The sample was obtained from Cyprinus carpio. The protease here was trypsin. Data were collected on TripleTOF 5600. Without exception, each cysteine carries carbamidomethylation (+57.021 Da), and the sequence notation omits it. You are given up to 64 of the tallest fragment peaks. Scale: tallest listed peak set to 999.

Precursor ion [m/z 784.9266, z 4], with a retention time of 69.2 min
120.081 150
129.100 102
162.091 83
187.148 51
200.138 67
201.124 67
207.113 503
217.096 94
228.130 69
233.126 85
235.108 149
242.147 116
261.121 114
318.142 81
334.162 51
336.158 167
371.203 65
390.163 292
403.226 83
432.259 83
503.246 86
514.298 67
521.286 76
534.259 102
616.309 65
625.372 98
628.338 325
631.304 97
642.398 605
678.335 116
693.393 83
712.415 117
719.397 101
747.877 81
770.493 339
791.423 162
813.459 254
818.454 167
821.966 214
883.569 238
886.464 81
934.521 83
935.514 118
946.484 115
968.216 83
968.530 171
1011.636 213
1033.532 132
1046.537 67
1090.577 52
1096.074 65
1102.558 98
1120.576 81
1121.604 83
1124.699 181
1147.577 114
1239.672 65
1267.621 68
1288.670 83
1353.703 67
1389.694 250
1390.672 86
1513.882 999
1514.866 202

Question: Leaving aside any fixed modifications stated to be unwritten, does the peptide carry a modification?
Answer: None to report.

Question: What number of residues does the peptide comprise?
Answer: 26 residues.

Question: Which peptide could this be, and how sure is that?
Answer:
1. SFTINRVQSSFNLEPYEIQIKPLREK 0.99

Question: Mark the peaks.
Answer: 1513.88 -> y12 | 642.40 -> y5 | 207.11 -> a2 | 770.49 -> y6 | 813.46 -> y13-NH3 2+ | 883.57 -> y7 | 821.97 -> y13 2+ | 1011.64 -> y8 | 1124.70 -> y9 | 336.16 -> b3 | 818.45 -> b7 | 120.08 -> F immonium | 235.11 -> b2 | 1033.53 -> b9 | 935.51 -> y15 2+ | 534.26 -> YEIQ internal | 719.40 -> b6 | 625.37 -> y5-NH3 | 1102.56 -> b10-H2O | 217.10 -> b2-H2O | 968.22 -> y24 3+ | 432.26 -> y3 | 934.52 -> y23 3+ | 318.14 -> b3-H2O | 747.88 -> b13 2+ | 1120.58 -> b10 | 1267.62 -> b11 | 1096.07 -> y18 2+

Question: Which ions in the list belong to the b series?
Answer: b2, b3, b6, b7, b9, b10, b11 and b13.